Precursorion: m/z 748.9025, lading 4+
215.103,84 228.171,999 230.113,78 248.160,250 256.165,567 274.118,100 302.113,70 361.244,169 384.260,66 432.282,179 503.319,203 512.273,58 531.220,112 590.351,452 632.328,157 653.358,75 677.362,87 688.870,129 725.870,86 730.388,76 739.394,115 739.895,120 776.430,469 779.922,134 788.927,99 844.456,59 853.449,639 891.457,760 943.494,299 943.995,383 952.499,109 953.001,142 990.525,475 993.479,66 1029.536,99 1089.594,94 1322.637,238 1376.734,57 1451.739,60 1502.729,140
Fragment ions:
- 228.171: a(2)
- 891.457: y(8)
- 853.449: b(15)^2
- 256.165: b(2)
- 990.525: y(9)
- 776.430: y(7)
- 590.351: y(6)
- 943.995: b(17)-H2O^2 M+1
- 943.494: b(17)-H2O^2
- 248.160: y(2)
- 503.319: y(5)
- 432.282: y(4)
- 361.244: y(3)
- 632.328: b(11)^2
- 953.001: b(17)^2 M+1
- 779.922: b(14)-H2O^2
- 688.870: b(12)^2
- 739.895: b(13)^2 M+1
- 739.394: b(13)^2
- 952.499: b(17)^2
- 274.118: int WS
- 788.927: b(14)^2
- 1029.536: b(9)
- 1089.594: y(10)
- 677.362: int PHITVE
- 215.103: int VD
- 230.113: int SAA
- 730.388: b(13)-H2O^2
- 302.113: int DW
- 384.260: b(3)
- 844.456: b(7)
- 512.273: int PTVVD
- 1376.734: b(12)
Hits:
1) (cam)-VVKPFTDANPHITVEPTVVDWSAALTK [65%]
2) VVK(cam)PFTDANPHITVEPTVVDWSAALTK [5%]
3) anything else [30%]
Precursor neutral mass: 2991.581 Da

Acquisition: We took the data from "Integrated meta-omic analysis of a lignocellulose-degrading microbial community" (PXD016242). The sample: organism: SEM1b microbial consortium (Ruminiclostridium thermocellum, Coprothermobacter proteolyticus, Methanothermobacter thermautotrophicus and others); material: cells from culture; medium: spruce cellulose medium; time: 23 h. Proteolysis: trypsin. Fragmentation by HCD; spectra measured on Q Exactive.